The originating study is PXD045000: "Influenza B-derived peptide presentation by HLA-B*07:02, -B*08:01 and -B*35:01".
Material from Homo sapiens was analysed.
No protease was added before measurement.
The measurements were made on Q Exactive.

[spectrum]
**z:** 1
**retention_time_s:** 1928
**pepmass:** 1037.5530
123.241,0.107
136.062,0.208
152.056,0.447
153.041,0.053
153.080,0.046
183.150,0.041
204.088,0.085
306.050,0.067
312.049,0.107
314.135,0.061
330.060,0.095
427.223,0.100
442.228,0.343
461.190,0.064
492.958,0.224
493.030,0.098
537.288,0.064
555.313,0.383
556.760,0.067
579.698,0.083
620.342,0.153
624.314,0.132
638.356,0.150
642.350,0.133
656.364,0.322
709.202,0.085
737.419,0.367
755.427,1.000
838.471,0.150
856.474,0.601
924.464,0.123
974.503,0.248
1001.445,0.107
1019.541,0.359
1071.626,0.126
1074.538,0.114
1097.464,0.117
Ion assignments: y8 (924.464), b4 (427.223), b5 +K (555.313), b6 +T (656.364), b7 +V (755.427), b8 +T (856.474), b6-18 (638.356), b7-18 (737.419), b8-18 (838.471), a2 (183.150), parent-18 (1019.541), PTD internal (314.135), PTDK internal (442.228)
Likeliest peptide: IPTDKTVTY, 99%
PTMs: none
Theoretical neutral mass: 1036.5441 Da
Share of listed intensity explained: 57%
Protein: Microtubule-associated protein 1B (MAP1B, P46821)
Position in protein: 2187-2195
Taxon: Homo sapiens
Stretches of unproven order: P2-D4